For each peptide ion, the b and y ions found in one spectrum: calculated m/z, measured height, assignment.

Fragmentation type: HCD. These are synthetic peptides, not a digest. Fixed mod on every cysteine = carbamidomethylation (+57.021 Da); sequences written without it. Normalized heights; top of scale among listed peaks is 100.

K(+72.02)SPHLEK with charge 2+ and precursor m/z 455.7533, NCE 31
147.1128 / 47.41 [y1]
261.6372 / 0.68 [b4++]
263.6528 / 1.47 [y4++]
276.1554 / 25.88 [y2]
288.1554 / 25.61 [b2]
312.1792 / 14.87 [y5++]
318.1792 / 1.52 [b5++]
355.6952 / 1.70 [y6++]
382.7005 / 8.54 [b6++]
385.2082 / 3.23 [b3]
389.2395 / 20.62 [y3]
522.2671 / 10.44 [b4]
526.2984 / 16.52 [y4]
623.3511 / 100.00 [y5]
635.3511 / 10.33 [b5]
710.3832 / 21.24 [y6]
764.3937 / 10.19 [b6]

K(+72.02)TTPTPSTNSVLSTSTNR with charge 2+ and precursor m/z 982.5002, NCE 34
175.1190 / 19.06 [y1]
302.1711 / 22.13 [b2]
390.2096 / 6.02 [y3]
403.2187 / 31.49 [b3]
477.2416 / 6.31 [y4]
578.2892 / 9.48 [y5]
665.3213 / 23.11 [y6]
682.3442 / 16.13 [y13++]
778.4053 / 23.68 [y7]
877.4738 / 7.70 [y8]
1078.5487 / 12.96 [y10]
1179.5964 / 14.17 [y11]
1266.6284 / 12.65 [y12]
1363.6812 / 100.00 [y13]
1464.7289 / 9.16 [y14]
1561.7816 / 55.18 [y15]
1662.8293 / 6.73 [y16]

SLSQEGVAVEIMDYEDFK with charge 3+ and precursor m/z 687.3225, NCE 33
147.1128 / 21.61 [y1]
201.1234 / 34.52 [b2]
288.1554 / 3.73 [b3]
294.1812 / 57.96 [y2]
409.2082 / 34.13 [y3]
416.2140 / 5.71 [b4]
474.1944 / 5.56 [y7++]
538.2507 / 24.30 [y4]
545.2566 / 9.91 [b5]
602.2780 / 8.40 [b6]
701.3141 / 53.22 [y5]
772.3835 / 28.83 [b8]
816.3410 / 98.00 [y6]
871.4520 / 10.05 [b9]
947.3815 / 100.00 [y7]
1000.4946 / 11.29 [b10]
1060.4656 / 49.73 [y8]
1189.5082 / 33.69 [y9]
1288.5765 / 10.04 [y10]
1359.6136 / 8.00 [y11]
1515.7036 / 4.02 [y13]

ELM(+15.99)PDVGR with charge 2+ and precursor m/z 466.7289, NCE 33
175.1190 / 28.61 [y1]
232.1404 / 11.07 [y2]
243.1339 / 7.61 [b2]
272.1479 / 8.73 [y5++]
331.2088 / 50.34 [y3]
345.6656 / 5.15 [y6++]
390.1693 / 1.42 [b3]
446.2358 / 6.60 [y4]
543.2885 / 100.00 [y5]
690.3239 / 10.57 [y6]

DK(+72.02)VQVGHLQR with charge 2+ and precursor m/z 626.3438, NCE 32
175.1190 / 24.04 [y1]
303.1775 / 11.66 [y2]
305.6746 / 0.67 [y5++]
316.1503 / 100.00 [b2]
355.2088 / 4.76 [y6++]
415.2187 / 39.14 [b3]
416.2616 / 12.71 [y3]
419.2381 / 4.17 [y7++]
468.7723 / 9.35 [y8++]
475.2587 / 0.40 [b8++]
543.2773 / 9.92 [b4]
553.3205 / 14.59 [y4]
568.8304 / 5.33 [y9++]
610.3420 / 75.34 [y5]
642.3457 / 1.95 [b5]
699.3672 / 0.98 [b6]
709.4104 / 45.90 [y6]
836.4261 / 6.53 [b7]
837.4689 / 69.87 [y7]
936.5374 / 41.97 [y8]
949.5101 / 1.09 [b8]
1077.5687 / 3.42 [b9]

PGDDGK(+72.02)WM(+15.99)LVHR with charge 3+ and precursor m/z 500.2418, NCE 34
155.0815 / 8.62 [b2]
156.5926 / 7.50 [y2++]
175.1190 / 68.70 [y1]
206.1268 / 10.06 [y3++]
262.6688 / 6.87 [y4++]
312.1779 / 57.28 [y2]
411.2463 / 100.00 [y3]
524.3303 / 67.14 [y4]

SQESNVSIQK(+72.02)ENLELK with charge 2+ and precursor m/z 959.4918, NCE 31
147.1128 / 32.69 [y1]
216.0979 / 100.00 [b2]
260.1969 / 16.20 [y2]
345.1405 / 32.35 [b3]
389.2395 / 26.05 [y3]
432.1725 / 10.61 [b4]
546.2155 / 1.34 [b5]
616.3665 / 2.07 [y5]
645.2839 / 72.80 [b6]
745.4091 / 14.93 [y6]
787.4252 / 8.75 [y13++]
845.4000 / 4.23 [b8]
851.9465 / 11.74 [y14++]
945.5251 / 27.12 [y7]
973.4585 / 4.53 [b9]
1073.5837 / 38.04 [y8]
1186.6677 / 34.64 [y9]
1273.6998 / 82.96 [y10]
1372.7682 / 34.77 [y11]
1486.8112 / 13.20 [y12]

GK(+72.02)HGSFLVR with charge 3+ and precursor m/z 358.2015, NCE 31
137.5973 / 1.42 [y2++]
175.1190 / 48.68 [y1]
194.1394 / 7.62 [y3++]
198.1055 / 7.82 [b3++]
226.6162 / 1.74 [b4++]
258.1448 / 4.32 [b2]
267.6736 / 3.19 [y4++]
270.1323 / 10.06 [b5++]
274.1874 / 100.00 [y2]
343.6665 / 1.11 [b6++]
387.2714 / 97.90 [y3]
395.2037 / 7.09 [b3]
400.2085 / 0.65 [b7++]
408.2298 / 8.48 [y7++]
452.2252 / 9.10 [b4]
508.2878 / 5.07 [y8++]
534.3398 / 22.81 [y4]
539.2573 / 16.96 [b5]
621.3719 / 2.53 [y5]
678.3933 / 3.12 [y6]
686.3256 / 17.74 [b6]
799.4097 / 1.65 [b7]
815.4523 / 0.54 [y7]

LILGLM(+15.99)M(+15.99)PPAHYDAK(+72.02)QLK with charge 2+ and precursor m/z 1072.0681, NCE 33
147.1128 / 5.95 [y1]
227.1754 / 26.15 [b2]
260.1969 / 9.42 [y2]
340.2595 / 1.67 [b3]
388.2554 / 6.53 [y3]
397.2809 / 18.49 [b4]
510.3650 / 6.65 [b5]
588.3715 / 6.27 [y4]
621.8275 / 2.64 [y10++]
657.4004 / 5.99 [b6]
659.4086 / 21.09 [y5]
670.3539 / 31.59 [y11++]
743.8716 / 3.67 [y12++]
774.4356 / 10.68 [y6]
804.4358 / 2.84 [b7]
817.3893 / 3.38 [y13++]
902.4420 / 6.53 [y15++]
937.4989 / 15.15 [y7]
958.9841 / 5.91 [y16++]
1074.5579 / 18.02 [y8]
1145.5950 / 8.75 [y9]
1242.6477 / 25.10 [y10]
1339.7004 / 100.00 [y11]
1486.7358 / 5.68 [y12]
1633.7712 / 3.53 [y13]

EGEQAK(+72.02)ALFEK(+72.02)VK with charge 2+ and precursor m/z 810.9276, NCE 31
147.1128 / 100.00 [y1]
187.0713 / 13.90 [b2]
246.1812 / 7.53 [y2]
316.1139 / 19.91 [b3]
358.1665 / 1.85 [b6++]
446.2973 / 13.28 [y3]
450.2271 / 10.81 [b8++]
515.2096 / 7.52 [b5]
575.3399 / 10.53 [y4]
653.3743 / 3.49 [y10++]
715.3257 / 0.53 [b6]
722.4083 / 14.25 [y5]
835.4924 / 10.29 [y6]
899.4469 / 2.35 [b8]
906.5295 / 35.06 [y7]
1106.6456 / 16.32 [y8]
1177.6827 / 10.93 [y9]